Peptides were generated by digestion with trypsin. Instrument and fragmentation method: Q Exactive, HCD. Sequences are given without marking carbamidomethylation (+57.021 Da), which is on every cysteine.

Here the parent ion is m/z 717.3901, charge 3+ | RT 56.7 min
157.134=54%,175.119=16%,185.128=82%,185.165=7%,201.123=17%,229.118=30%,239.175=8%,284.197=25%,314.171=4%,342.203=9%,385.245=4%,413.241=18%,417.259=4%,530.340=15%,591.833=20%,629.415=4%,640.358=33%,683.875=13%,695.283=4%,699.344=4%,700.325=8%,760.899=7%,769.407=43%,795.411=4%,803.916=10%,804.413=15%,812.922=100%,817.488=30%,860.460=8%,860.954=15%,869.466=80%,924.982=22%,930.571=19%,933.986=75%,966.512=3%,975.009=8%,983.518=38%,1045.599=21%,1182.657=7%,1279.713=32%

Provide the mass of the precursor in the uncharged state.
Applying (m/z − 1.00728) × 3 yields 2149.148 Da.

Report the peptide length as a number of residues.
It contains 19 residues.

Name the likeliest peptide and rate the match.
#1 ALVELSGNSPHDITSVLK[GG]R | secure

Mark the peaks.
175.119: y(1), 417.259: y(2), 530.340: y(3), 629.415: y(4), 817.488: y(6), 930.571: y(7), 1045.599: y(8), 1182.657: y(9), 591.833: y(9)++, 1279.713: y(10), 640.358: y(10)++, 683.875: y(11)++, 769.407: y(13)++, 812.922: y(14)++, 869.466: y(15)++, 933.986: y(16)++, 983.518: y(17)++, 185.128: b(2), 284.197: b(3), 413.241: b(4), 760.899: y(13)-NH3++, 803.916: y(14)-H2O++, 804.413: y(14)-NH3++, 860.460: y(15)-H2O++, 860.954: y(15)-NH3++, 924.982: y(16)-H2O++, 975.009: y(17)-NH3++, 157.134: a(2), 385.245: a(4), 201.123: int(LS), 229.118: int(VE), 342.203: int(LVE)

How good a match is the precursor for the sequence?
The deviation from the calculated m/z of 717.3903 is -0.3 ppm.

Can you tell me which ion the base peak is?
The signal at m/z 812.922 corresponds to y(14)++, namely the last 14 residues (SGNSPHDITSVLKR), charge 2+.

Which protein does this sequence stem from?
GEM-interacting protein (Gmip, Q6PGG2), residues 606 to 624.